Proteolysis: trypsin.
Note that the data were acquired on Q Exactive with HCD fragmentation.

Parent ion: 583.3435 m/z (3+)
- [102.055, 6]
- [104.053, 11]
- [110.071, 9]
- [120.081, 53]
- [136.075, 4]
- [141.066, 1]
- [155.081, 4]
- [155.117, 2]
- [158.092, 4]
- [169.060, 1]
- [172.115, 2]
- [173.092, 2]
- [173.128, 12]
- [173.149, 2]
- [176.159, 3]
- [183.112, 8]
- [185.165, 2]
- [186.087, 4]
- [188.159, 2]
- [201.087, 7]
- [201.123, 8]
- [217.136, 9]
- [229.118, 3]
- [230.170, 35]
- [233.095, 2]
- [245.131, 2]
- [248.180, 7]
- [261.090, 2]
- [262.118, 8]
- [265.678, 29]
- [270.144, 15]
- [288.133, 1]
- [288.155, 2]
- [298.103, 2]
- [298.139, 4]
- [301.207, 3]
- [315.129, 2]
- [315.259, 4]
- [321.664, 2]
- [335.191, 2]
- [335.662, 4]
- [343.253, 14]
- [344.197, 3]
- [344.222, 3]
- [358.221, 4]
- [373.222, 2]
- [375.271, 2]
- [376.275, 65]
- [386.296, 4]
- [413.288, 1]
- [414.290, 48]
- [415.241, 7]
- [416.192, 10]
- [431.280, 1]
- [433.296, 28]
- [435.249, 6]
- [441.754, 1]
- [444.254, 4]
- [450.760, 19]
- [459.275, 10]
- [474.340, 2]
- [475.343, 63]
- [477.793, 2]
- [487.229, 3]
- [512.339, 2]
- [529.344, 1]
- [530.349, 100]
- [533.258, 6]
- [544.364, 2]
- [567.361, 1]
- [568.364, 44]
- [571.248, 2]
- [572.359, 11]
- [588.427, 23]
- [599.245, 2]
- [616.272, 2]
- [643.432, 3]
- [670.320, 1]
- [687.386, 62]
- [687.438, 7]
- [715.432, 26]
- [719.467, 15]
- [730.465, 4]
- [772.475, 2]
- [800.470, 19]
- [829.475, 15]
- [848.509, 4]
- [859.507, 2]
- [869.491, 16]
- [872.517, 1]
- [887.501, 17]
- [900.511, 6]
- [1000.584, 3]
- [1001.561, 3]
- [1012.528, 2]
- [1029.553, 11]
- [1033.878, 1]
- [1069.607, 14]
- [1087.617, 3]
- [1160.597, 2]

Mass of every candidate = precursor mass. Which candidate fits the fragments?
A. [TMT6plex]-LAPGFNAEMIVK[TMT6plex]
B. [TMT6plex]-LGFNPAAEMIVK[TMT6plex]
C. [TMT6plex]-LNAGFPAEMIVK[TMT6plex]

Pick A, [TMT6plex]-LAPGFNAEMIVK[TMT6plex]. The counts of b and y ions that match are 13 for A, 11 for B and 10 for C.

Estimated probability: 99%
Peak identities:
ion	m/z
y1+	376.28
y2+	475.34
y3+	588.43
y4+	719.47
y5+	848.51
b1+	343.25
b2+	414.29
b4+	568.36
b5+	715.43
b6+	829.48
b7+	900.51
b8+	1029.55
b9+	1160.60
b8-NH3+	1012.53
a1+	315.26
a2+	386.30
a5+	687.44
a7+	872.52
a8+	1001.56
internal PG	155.08
internal NA-CO	158.09
internal AE-CO	173.09
internal NA	186.09
internal AE	201.09
internal MI-CO	217.14
internal EM-CO	233.10
internal MI	245.13
internal EM	261.09
internal FN	262.12
internal NAE	315.13
internal MIV	344.20
internal PGFN	416.19
internal PGFNA	487.23
internal PGFNAE	616.27
imm E	102.06
imm M	104.05
imm F	120.08
cleaved tag	230.17